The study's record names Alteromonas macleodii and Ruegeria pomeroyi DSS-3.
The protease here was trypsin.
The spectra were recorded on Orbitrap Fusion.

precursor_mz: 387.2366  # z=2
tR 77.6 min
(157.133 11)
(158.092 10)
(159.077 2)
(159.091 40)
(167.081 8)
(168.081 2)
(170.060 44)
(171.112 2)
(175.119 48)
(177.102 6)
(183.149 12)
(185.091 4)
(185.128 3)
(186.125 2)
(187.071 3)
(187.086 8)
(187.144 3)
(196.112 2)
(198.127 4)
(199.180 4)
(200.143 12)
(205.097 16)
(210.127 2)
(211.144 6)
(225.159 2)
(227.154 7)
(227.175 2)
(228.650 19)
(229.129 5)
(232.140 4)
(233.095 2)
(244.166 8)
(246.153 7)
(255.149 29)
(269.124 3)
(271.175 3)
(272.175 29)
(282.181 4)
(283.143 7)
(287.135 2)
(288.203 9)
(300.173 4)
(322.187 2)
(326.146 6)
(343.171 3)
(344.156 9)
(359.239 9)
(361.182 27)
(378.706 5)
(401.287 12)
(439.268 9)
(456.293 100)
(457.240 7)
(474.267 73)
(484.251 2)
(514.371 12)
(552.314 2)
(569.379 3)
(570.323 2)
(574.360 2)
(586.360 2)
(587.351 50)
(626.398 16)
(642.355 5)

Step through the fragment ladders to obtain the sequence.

In neutral form, the 2+ precursor at m/z 387.2366 has a mass of 772.459 Da.

y series, C-terminal residue first, counted from water plus a proton (19.018):
y1 175.119: +156.101 = R
y2 246.153: +71.034 = A
y3 359.239: +113.086 = L/I
y4 456.293: +97.054 = P
y5 569.379: +113.086 = L/I
y6 626.398: +57.019 = G
From the last y ion to the whole peptide (MH+): 147.07 = F

The spectrum is assigned to FGIPIAR, calculated mass 772.460 Da. Caveat: nothing in these steps tells L from I.

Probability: 99%
Peak assignments: y1+ (175.119); y2+ (246.153); y3+ (359.239); y4+ (456.293); y4++ (228.650); y5+ (569.379); y6+ (626.398); b2+ (205.097); y1-NH3+ (158.092); y2-NH3+ (229.129); y4-NH3+ (439.268); b2-H2O+ (187.086); b3-H2O+ (300.173); a2+ (177.102); internal PIA (282.181)